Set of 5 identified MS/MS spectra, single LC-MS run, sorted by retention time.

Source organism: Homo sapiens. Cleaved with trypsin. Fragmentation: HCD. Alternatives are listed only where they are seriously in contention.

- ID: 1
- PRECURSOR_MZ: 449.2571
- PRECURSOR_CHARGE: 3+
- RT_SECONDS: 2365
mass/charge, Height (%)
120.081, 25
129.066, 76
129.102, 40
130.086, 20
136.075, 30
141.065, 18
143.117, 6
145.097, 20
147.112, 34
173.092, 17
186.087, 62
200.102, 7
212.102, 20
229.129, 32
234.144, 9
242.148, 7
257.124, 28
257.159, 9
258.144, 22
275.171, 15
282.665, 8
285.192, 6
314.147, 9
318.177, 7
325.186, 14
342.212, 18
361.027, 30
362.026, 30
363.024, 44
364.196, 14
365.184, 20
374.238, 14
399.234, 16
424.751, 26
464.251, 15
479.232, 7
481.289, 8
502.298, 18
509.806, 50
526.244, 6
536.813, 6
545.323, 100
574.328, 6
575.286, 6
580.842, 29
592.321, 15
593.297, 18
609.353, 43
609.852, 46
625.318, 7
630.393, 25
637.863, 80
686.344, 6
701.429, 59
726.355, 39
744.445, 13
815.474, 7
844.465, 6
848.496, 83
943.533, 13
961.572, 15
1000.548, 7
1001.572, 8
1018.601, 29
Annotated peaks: {"147.112": "y1", "275.171": "y2", "374.238": "y3", "502.298": "y4", "630.393": "y5", "701.429": "y6", "848.496": "y7", "424.751": "y7^2+", "961.572": "y8", "481.289": "y8^2+", "1018.601": "y9", "509.806": "y9^2+", "545.323": "y10^2+", "580.842": "y11^2+", "609.353": "y12^2+", "637.863": "y13^2+", "129.066": "b2", "186.087": "b3", "257.124": "b4", "844.465": "b10", "129.102": "y1-18", "130.086": "y1-17", "257.159": "y2-18", "258.144": "y2-17", "1001.572": "y9-17", "536.813": "y10-17^2+", "229.129": "a4", "200.102": "int(GAA)", "242.148": "int(AGL)", "120.081": "imm(F)", "609.852": "y12^2+ isotope"}
ID: AGGAAGLFAKQVQK 0.99
Apparently also in the isolation window: LNHNLYEVMSK, 3+, precursor 449.89. Ions: y2 234.144, y3 365.184, y4 464.251, b4 479.232, b5 592.321, y5 593.297

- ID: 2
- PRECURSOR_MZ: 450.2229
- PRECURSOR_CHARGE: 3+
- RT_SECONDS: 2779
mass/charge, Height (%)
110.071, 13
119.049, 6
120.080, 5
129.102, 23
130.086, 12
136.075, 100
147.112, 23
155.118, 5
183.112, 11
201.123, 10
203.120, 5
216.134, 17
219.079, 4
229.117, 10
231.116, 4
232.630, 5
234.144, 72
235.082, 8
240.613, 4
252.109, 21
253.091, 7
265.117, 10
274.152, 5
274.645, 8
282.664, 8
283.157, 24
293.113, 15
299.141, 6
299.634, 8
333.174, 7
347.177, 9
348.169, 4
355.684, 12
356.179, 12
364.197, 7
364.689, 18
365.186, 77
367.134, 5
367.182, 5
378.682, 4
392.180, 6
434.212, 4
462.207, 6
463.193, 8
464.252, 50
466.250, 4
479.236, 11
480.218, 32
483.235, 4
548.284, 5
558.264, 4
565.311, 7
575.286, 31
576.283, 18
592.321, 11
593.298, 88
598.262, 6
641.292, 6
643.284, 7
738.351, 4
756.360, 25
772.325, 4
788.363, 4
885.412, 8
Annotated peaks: {"147.112": "y1", "234.144": "y2", "365.186": "y3", "464.252": "y4", "232.630": "y4^2+", "229.117": "b2", "480.218": "b4", "240.613": "b4^2+", "593.298": "b5", "756.360": "b6", "378.682": "b6^2+", "885.412": "b7", "558.264": "b9^2+", "129.102": "y1-18", "130.086": "y1-17", "216.134": "y2-18", "347.177": "y3-18", "483.235": "y8-18^2+", "348.169": "b3-18", "462.207": "b4-18", "463.193": "b4-17", "575.286": "b5-18", "738.351": "b6-18", "201.123": "a2", "565.311": "a5", "203.120": "int(VM-28)", "219.079": "int(MS)", "231.116": "int(VM)", "252.109": "int(HN)", "253.091": "int(N[+0.9840]H)", "265.117": "int(YE-28)", "293.113": "int(YE)", "367.134": "int(N[+0.9840]HN)", "392.180": "int(YEV)", "110.071": "imm(H)", "136.075": "imm(Y)"}
ID: LN[+0.9840]HNLYEVMSK 0.90; LNHN[+0.9840]LYEVMSK 0.05
Positional isomers that this scan does not fully resolve.

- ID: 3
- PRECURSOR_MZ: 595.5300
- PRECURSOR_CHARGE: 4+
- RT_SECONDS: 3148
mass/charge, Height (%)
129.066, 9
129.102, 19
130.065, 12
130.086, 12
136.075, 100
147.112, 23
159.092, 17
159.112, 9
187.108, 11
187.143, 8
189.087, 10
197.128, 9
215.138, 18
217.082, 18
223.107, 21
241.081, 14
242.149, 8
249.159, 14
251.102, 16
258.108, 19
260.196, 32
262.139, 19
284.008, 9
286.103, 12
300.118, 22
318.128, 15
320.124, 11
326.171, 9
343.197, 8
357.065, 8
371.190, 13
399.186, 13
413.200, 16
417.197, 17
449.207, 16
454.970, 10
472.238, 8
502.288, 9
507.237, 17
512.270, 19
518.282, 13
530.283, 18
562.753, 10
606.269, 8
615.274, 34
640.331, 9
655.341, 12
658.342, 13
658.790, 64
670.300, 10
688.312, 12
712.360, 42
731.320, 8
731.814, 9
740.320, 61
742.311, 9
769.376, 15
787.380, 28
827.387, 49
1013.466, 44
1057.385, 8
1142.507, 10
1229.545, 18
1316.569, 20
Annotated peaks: {"147.112": "y1", "260.196": "y2", "518.282": "y4", "655.341": "y5", "712.360": "y6", "827.387": "y7", "1013.466": "y8", "507.237": "y8^2+", "1142.507": "y9", "1229.545": "y10", "615.274": "y10^2+", "1316.569": "y11", "658.790": "y11^2+", "740.320": "y12^2+", "187.108": "b2", "417.197": "b4", "530.283": "b5", "658.342": "b6", "787.380": "b7", "129.102": "y1-18", "130.086": "y1-17", "562.753": "y9-18^2+", "606.269": "y10-18^2+", "731.320": "y12-18^2+", "731.814": "y12-17^2+", "399.186": "b4-18", "512.270": "b5-18", "640.331": "b6-18", "769.376": "b7-18", "159.112": "a2", "502.288": "a5", "187.143": "int(TL-28)", "189.087": "int(SE-28)", "197.128": "int(TL-18)", "215.138": "int(TL)", "217.082": "int(SE)", "223.107": "int(YS-28)", "242.149": "int(LQ)", "251.102": "int(YS)", "258.108": "int(QE)", "300.118": "int(SET-18)", "318.128": "int(SET)", "343.197": "int(TLQ)", "371.190": "int(LQE)", "472.238": "int(ETLQ)", "136.075": "imm(Y)", "159.092": "imm(W)"}
ID: VSETLQEIYSSEWDGHEELK 0.99

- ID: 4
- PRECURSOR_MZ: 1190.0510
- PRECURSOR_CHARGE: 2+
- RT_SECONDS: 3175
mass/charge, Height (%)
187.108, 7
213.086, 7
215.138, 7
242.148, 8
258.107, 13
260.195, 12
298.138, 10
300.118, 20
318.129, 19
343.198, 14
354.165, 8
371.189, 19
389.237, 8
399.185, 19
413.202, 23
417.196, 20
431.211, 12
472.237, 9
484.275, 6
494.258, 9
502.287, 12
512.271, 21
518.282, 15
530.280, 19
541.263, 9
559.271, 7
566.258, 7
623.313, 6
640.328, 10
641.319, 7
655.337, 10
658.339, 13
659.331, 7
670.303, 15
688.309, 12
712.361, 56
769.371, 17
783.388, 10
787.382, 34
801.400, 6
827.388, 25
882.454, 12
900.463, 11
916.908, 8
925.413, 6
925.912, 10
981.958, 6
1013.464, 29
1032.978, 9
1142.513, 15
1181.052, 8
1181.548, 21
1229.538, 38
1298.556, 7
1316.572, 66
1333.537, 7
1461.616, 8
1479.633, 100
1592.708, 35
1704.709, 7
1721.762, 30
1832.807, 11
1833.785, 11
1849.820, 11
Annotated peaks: {"260.195": "y2", "389.237": "y3", "518.282": "y4", "655.337": "y5", "712.361": "y6", "827.388": "y7", "1013.464": "y8", "1142.513": "y9", "1229.538": "y10", "1316.572": "y11", "1479.633": "y12", "1592.708": "y13", "1721.762": "y14", "1849.820": "y15", "925.413": "y15^2+", "981.958": "y16^2+", "187.108": "b2", "417.196": "b4", "530.280": "b5", "658.339": "b6", "787.382": "b7", "900.463": "b8", "1298.556": "y11-18", "1461.616": "y12-18", "1832.807": "y15-17", "916.908": "y15-17^2+", "298.138": "b3-18", "399.185": "b4-18", "512.271": "b5-18", "640.328": "b6-18", "641.319": "b6-17", "769.371": "b7-18", "882.454": "b8-18", "502.287": "a5", "1181.052": "parent-18^2+", "1181.548": "parent-17^2+", "215.138": "int(TL)", "242.148": "int(LQ)", "258.107": "int(QE)", "300.118": "int(SET-18)", "318.129": "int(SET)", "343.198": "int(TLQ)", "371.189": "int(LQE)", "431.211": "int(SETL)", "472.237": "int(ETLQ)", "484.275": "int(LQEI)", "925.912": "y15^2+ isotope"}
ID: VSETLQEIYSSEWDGHEELK 0.99

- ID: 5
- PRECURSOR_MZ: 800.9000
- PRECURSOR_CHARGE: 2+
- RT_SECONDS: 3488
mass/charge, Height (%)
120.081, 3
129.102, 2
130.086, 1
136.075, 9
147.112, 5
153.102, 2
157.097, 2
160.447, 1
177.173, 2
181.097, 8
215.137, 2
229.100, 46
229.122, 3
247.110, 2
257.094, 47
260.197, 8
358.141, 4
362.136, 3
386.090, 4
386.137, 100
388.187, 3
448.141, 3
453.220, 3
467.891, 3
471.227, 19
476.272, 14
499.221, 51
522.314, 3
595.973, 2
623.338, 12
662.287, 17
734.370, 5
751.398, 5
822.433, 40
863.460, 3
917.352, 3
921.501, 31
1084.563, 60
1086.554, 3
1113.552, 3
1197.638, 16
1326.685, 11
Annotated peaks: {"147.112": "y1", "260.197": "y2", "476.272": "y4", "623.338": "y5", "751.398": "y6", "822.433": "y7", "921.501": "y8", "1084.563": "y9", "1197.638": "y10", "1326.685": "y11", "129.102": "y1-18", "130.086": "y1-17", "734.370": "y6-17", "257.094": "b2-18", "386.137": "b3-18", "499.221": "b4-18", "662.287": "b5-18", "247.110": "a2", "120.081": "imm(F)", "136.075": "imm(Y)"}
ID: [+42.0106]-TMEIYVAQFSEIK 0.99